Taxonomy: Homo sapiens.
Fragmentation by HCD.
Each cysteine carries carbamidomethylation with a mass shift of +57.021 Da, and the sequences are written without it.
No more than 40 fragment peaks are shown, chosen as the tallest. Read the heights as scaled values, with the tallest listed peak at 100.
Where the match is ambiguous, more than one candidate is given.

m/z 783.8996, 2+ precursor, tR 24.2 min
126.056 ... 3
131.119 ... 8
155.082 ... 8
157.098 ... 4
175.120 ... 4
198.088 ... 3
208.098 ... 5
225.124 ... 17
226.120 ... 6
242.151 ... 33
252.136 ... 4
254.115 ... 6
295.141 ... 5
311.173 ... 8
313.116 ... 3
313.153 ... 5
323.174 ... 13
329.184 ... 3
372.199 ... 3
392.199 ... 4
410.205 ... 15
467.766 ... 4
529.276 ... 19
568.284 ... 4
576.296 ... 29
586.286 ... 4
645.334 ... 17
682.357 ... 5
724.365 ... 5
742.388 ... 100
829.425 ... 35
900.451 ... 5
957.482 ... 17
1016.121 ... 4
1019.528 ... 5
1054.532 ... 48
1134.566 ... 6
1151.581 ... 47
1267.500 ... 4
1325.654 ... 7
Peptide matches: {"LQSSPPGASPPTGTNR": "99%"}
Mods: none | Formula: C65H107N21O24 | Precursor error: +3.1 ppm | Protein: Serine/threonine-protein kinase PAK 6 (PAK6, Q9NQU5) | Precursor neutral mass: 1565.785 Da | Order taken from the database: L1-Q2, T12-N15
Ions assigned:
155.082 int. PG
175.120 y1
225.124 b2-NH3
226.120 int. PGA
242.151 b2
252.136 int. PPG
311.173 b3-H2O
313.153 int. PGAS
323.174 int. PPGA
329.184 b3
372.199 y3-H2O
410.205 int. PPGAS
576.296 y12²⁺
645.334 y6
742.388 y7
829.425 y8
900.451 y9
957.482 y10
1019.528 b11
1054.532 y11
1134.566 y12-NH3
1151.581 y12
1325.654 y14